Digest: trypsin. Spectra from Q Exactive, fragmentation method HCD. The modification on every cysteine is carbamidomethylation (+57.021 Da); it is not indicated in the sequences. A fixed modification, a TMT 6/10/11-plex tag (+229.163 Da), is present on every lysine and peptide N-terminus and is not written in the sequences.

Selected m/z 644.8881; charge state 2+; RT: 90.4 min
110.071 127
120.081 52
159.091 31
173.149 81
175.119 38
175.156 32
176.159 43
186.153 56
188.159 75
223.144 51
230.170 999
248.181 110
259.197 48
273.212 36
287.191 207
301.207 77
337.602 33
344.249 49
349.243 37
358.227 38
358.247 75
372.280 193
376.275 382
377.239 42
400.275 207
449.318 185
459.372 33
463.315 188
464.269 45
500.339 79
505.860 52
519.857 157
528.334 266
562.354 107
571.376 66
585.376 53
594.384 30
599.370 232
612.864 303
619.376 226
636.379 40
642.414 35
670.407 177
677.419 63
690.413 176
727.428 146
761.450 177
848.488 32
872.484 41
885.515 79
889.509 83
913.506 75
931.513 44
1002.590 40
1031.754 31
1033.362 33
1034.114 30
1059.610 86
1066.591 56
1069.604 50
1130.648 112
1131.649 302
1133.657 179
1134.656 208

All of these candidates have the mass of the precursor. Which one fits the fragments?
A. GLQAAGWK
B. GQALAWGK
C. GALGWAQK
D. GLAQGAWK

A, GLQAAGWK.

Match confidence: fairly high
Matched peaks:
* 159.091 = immonium W
* 230.170 = cleaved tag
* 259.197 = a1
* 287.191 = b1
* 372.280 = a2
* 376.275 = y1
* 400.275 = b2
* 500.339 = a3
* 528.334 = b3
* 562.354 = y2
* 571.376 = a4
* 599.370 = b4
* 619.376 = y3
* 636.379 = p-NH3 2+
* 642.414 = a5
* 670.407 = b5
* 690.413 = y4
* 727.428 = b6
* 761.450 = y5
* 872.484 = y6-NH3
* 885.515 = a7
* 889.509 = y6
* 913.506 = b7
* 1002.590 = y7